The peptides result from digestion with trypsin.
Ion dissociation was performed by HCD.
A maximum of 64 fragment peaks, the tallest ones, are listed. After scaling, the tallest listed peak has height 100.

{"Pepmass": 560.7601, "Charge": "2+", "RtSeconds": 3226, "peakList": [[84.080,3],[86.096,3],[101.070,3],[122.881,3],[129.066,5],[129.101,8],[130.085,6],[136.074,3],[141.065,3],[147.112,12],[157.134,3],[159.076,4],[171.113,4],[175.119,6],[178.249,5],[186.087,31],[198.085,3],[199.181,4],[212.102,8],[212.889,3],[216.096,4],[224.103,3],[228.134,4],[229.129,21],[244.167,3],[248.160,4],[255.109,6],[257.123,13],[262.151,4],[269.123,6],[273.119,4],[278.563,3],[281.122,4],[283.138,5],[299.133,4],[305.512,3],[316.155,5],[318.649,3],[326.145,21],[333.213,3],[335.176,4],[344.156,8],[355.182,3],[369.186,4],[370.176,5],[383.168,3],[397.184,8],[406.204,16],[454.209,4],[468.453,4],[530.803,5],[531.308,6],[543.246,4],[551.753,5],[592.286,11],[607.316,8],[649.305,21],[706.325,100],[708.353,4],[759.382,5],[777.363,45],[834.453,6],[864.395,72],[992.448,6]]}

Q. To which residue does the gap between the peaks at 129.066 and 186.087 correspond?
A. Difference 57.021, in line with glycine (G) (residue mass 57.021).

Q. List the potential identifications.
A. AGGASAGGWGSSR (99%)

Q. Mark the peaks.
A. a2+ at 101.070, b2+ at 129.066, AS-H2O internal at 141.065, AS internal at 159.076, y1+ at 175.119, b3+ at 186.087, GAS-H2O internal at 198.085, GAS internal at 216.096, a4+ at 229.129, b4+ at 257.123, y2+ at 262.151, GGAS internal at 273.119, b5-H2O+ at 326.145, b5+ at 344.156, b6-H2O+ at 397.184, y4+ at 406.204, precursor-H2O++ at 551.753, y5+ at 592.286, y6+ at 649.305, y7+ at 706.325, y8+ at 777.363, y9+ at 864.395, y11+ at 992.448

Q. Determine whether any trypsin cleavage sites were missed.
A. No missed cleavages.

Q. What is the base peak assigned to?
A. Assignment for m/z 706.325: y7+, i.e. the last 7 residues (GGWGSSR), charge 1+.

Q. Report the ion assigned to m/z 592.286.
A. m/z 592.286 represents y5+, namely the last 5 residues (WGSSR), charge 1+.

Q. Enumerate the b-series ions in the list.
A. b2, b3, b4 and b5.